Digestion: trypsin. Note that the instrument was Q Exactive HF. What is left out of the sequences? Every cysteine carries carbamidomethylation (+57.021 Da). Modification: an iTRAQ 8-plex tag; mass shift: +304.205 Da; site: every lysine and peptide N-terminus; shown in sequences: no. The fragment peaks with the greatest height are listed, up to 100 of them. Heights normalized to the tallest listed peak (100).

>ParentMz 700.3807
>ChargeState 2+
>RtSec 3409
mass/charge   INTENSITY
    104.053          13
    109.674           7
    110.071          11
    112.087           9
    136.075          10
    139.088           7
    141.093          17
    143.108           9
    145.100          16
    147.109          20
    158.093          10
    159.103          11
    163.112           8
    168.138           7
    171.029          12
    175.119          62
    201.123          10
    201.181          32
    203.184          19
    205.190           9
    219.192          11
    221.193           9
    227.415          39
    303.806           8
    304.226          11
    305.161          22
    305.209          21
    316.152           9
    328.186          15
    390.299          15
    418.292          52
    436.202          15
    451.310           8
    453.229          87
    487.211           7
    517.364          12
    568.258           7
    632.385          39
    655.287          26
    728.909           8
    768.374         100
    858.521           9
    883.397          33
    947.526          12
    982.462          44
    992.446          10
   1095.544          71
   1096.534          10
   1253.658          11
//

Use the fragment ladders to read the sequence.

The precursor, m/z 700.3807 with charge state 2+, has neutral mass 1398.747 Da.

y series, C-terminal residue first, counted from water plus a proton (19.018):
y1 175.119: +156.101 = R
y3 453.229: +278.110 = a gap that could be D + Y, or F + M
y4 568.258: +115.029 = D
y5 655.287: +87.029 = S
y6 768.374: +113.087 = L/I
y7 883.397: +115.023 = D
y8 982.462: +99.065 = V
The whole peptide (MH+) lies 417.29 above the last y ion, matching L/I with the terminal +304.21

b ions, from the N-terminus, starting at a proton (1.007):
b1 418.292: +417.285 = L/I with the terminal +304.21
b2 517.364: +99.072 = V
b3 632.385: +115.021 = D
b ion 947.526: +315.141 = a gap that could be E + W
From: last b ion; to: whole peptide (MH+ - H2O); difference: 434.22 = a gap, left open

What the steps support is LVDLSD<gap 278.110>R; they leave the rest open. L stands for leucine or isoleucine, which have the same mass.

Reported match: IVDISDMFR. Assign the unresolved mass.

The gap of 278.110 is MF, calculated 278.109.
Its calculated mass is 1398.748 Da, and the precursor gives 1398.747.

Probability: 99%
Fragment assignments: Imm-M (104.053), Imm-R-NH3 (112.087), y1-NH3 (158.093), y1 (175.119), internal IS (201.123), y2-NH3 (305.161), internal DIS (316.152), internal VDI (328.186), a1 (390.299), b1 (418.292), y3-NH3 (436.202), y3 (453.229), b2 (517.364), y4 (568.258), b3 (632.385), y5 (655.287), y6 (768.374), y7 (883.397), b6 (947.526), y8 (982.462)